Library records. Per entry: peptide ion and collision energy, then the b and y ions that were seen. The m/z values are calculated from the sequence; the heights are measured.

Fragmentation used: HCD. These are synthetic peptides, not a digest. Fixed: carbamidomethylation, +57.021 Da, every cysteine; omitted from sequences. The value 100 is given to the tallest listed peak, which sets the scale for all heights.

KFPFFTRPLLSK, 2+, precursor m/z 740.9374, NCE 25
147.11 4 y1
234.14 5 y2
276.17 17 b2
554.83 1 y9++
557.37 4 y5
603.36 100 y10++
624.37 4 b10++
667.88 4 b11++
676.89 50 y11++
713.47 2 y6
814.51 3 y7
924.51 3 b7
961.58 4 y8
1108.65 5 y9
1134.65 1 b9
1205.70 49 y10
1247.73 2 b10
1352.77 5 y11

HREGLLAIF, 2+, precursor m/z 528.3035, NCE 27
166.09 20 y1
279.17 16 y2
294.17 1 b2
297.16 1 b5++
350.21 1 y3
353.70 11 b6++
389.22 100 b7++
445.76 59 b8++
593.32 3 b5
706.40 13 b6
777.44 77 b7
890.52 20 b8
918.54 1 y8

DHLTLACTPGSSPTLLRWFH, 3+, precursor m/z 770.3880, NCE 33
156.08 92 y1
253.09 100 b2
303.15 5 y2
326.18 2 b6++
366.18 36 b3
467.22 19 b4
489.22 3 y3
505.24 1 b9++
535.30 7 y8++
580.31 14 b5
645.33 6 y4
651.35 16 b6
699.37 4 y12++
758.41 8 y5

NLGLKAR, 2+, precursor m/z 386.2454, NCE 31
175.12 17 y1
228.13 14 b2
244.17 2 y4++
246.16 8 y2
263.67 1 b5++
272.68 15 y5++
285.16 5 b3
329.22 20 y6++
374.25 16 y3
487.34 11 y4
526.33 1 b5
544.36 100 y5
657.44 6 y6

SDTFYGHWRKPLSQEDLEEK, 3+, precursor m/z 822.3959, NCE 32
147.11 57 y1
203.07 35 b2
276.16 63 y2
304.11 61 b3
451.18 12 b4
518.28 59 y4
633.31 15 y5
639.80 15 b10++
736.39 19 y12++
808.33 15 b7
829.43 75 y13++
897.96 39 y14++
926.47 100 y15++
974.45 49 b16++
977.44 24 y8
1008.00 79 y16++
1030.99 25 b17++
1081.54 44 y17++
1095.52 55 b18++
1187.58 33 y10

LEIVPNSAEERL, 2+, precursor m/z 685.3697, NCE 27
243.13 34 b2
288.20 1 y2
356.22 42 b3
417.25 1 y3
455.29 10 b4
458.23 19 y8++
507.76 5 y9++
546.29 1 y4
552.34 1 b5
564.31 1 y10++
617.33 1 y5
619.82 1 b11++
628.83 1 y11++
666.38 1 b6
704.36 2 y6
753.41 1 b7
818.40 2 y7
915.45 100 y8
953.49 1 b9
1014.52 12 y9
1127.61 8 y10
1238.64 1 b11
1256.65 1 y11

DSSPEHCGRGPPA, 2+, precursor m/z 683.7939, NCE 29
187.11 2 y2
203.07 1 b2
284.16 8 y3
290.10 1 b3
341.18 5 y4
387.15 1 b4
426.20 18 y8++
490.72 2 y9++
497.28 2 y5
513.71 2 b9++
516.19 3 b5
539.25 100 y10++
542.22 5 b10++
554.30 14 y6
582.76 34 y11++
590.74 15 b11++
626.28 45 y12++
639.27 6 b12++
653.25 9 b6
714.34 24 y7
813.28 5 b7
851.39 16 y8
870.30 1 b8
980.44 4 y9
1026.41 4 b9
1077.49 11 y10
1083.43 5 b10
1164.52 1 y11

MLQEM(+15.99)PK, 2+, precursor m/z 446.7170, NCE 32
147.11 42 y1
244.17 100 y2
245.13 29 b2
324.65 3 y5++
381.20 7 y6++
391.20 39 y3
502.23 21 b4
520.24 47 y4
648.30 83 y5
761.39 48 y6

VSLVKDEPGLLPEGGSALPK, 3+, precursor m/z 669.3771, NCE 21
147.11 1 y1
187.11 4 b2
244.17 3 y2
300.19 3 b3
357.25 1 y3
399.26 2 b4
428.23 100 y9++
434.74 1 b8++
463.25 2 b9++
484.77 13 y10++
515.32 1 y5
519.80 19 b10++
541.32 1 y11++
572.34 1 y6
576.34 15 b11++
618.35 1 y13++
624.86 1 b12++
629.36 4 y7
642.38 1 b6
689.38 1 b13++
717.90 1 b14++
740.39 1 y15++
758.40 2 y8
771.42 1 b7
804.44 1 y16++
825.44 1 b17++
853.97 1 y17++
855.46 55 y9
868.48 1 b8
881.98 1 b18++
910.51 4 y18++
925.50 5 b9
968.54 2 y10
1038.58 20 b10
1151.67 17 b11

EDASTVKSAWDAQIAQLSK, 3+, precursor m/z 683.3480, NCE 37
147.11 24 y1
234.14 64 y2
245.08 44 b2
316.11 10 b3
347.23 52 y3
403.15 3 b4
475.29 27 y4
504.19 2 b5
546.32 100 y5
603.26 4 b6
659.41 58 y6
723.39 6 y13++
818.39 5 b8
858.50 19 y8
889.43 5 b9
973.53 17 y9
1159.61 6 y10
1190.53 2 b11
1261.57 3 b12
1317.68 7 y12
1389.63 2 b13
1445.77 2 y13

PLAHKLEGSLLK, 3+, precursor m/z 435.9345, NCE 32
147.11 73 y1
187.14 2 y3++
210.12 2 b4++
211.14 36 b2
260.20 31 y2
274.17 38 b5++
282.18 10 b3
330.71 21 b6++
373.28 6 y3
395.23 6 b7++
419.24 18 b4
423.75 3 b8++
444.28 15 y8++
460.31 4 y4
467.26 25 b9++
512.81 77 y9++
517.33 35 y5
523.80 30 b10++
547.34 10 b5
548.33 100 y10++
580.35 6 b11++
604.87 79 y11++
646.38 49 y6
660.42 4 b6
759.46 59 y7
789.46 4 b7
846.48 2 b8
887.56 38 y8
933.52 8 b9
1024.61 4 y9
1046.60 8 b10

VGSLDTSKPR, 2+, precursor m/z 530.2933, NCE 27
157.10 13 b2
175.12 3 y1
244.13 21 b3
272.17 26 y2
294.68 1 y5++
352.19 7 y6++
357.21 5 b4
400.27 7 y3
408.73 23 y7++
443.24 15 b9++
452.25 74 y8++
472.24 16 b5
480.76 100 y9++
487.30 20 y4
573.29 3 b6
588.35 42 y5
660.32 2 b7
703.37 73 y6
788.41 8 b8
816.46 15 y7
885.47 2 b9
903.49 17 y8
960.51 20 y9

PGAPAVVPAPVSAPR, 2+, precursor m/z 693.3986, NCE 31
155.08 9 b2
175.12 3 y1
226.12 19 b3
272.17 2 y2
323.17 4 b4
394.21 14 b5
397.73 2 y8++
430.24 1 y4
447.26 1 y9++
493.28 24 b6
580.84 9 y12++
592.35 19 b7
626.36 5 y6
697.40 2 y7
760.44 1 b9
794.45 100 y8
893.52 28 y9
992.59 9 y10
1063.63 4 y11
1160.68 12 y12
1288.74 1 y14